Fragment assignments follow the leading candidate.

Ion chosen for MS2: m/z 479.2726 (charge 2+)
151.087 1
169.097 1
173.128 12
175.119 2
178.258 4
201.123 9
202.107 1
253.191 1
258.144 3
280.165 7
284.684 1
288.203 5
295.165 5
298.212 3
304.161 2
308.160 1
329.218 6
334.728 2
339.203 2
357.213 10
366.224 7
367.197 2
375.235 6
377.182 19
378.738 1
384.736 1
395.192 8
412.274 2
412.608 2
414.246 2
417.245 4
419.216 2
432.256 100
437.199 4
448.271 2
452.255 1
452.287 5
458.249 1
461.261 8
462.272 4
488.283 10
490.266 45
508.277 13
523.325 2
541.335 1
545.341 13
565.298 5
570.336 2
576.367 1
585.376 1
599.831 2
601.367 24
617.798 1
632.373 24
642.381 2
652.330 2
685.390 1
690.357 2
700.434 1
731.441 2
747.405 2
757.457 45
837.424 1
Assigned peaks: 173.128: int(SL-CO), 175.119: y1, 201.123: int(SL), 258.144: int(SLG), 288.203: y2, 308.160: b3-H2O, 357.213: int(VSLG), 366.224: y7++, 375.235: y3, 395.192: b4-H2O, 414.246: y4-H2O, 432.256: y4, 508.277: b5-H2O, 545.341: y5, 565.298: b6-H2O, 632.373: y6, 652.330: b7-H2O, 731.441: y7
Candidate: EPVSLGSLR - 0.99
PTMs: none
Theoretical neutral mass: 956.5291 Da
Error: +1.6 ppm
Bonds covered: 7 of 8
Observed mass: 956.531 Da
Residues whose order the peaks leave open: E1-P2

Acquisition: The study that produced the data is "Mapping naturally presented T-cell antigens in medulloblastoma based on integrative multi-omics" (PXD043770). Derived from Homo sapiens. The sample: material: brain tumor tissue; clinical group: medulloblastoma; extract: HLA class I immunoprecipitation (W6/32). No protease was added before measurement. MS instrument: Orbitrap Fusion Lumos | fragmentation: CID.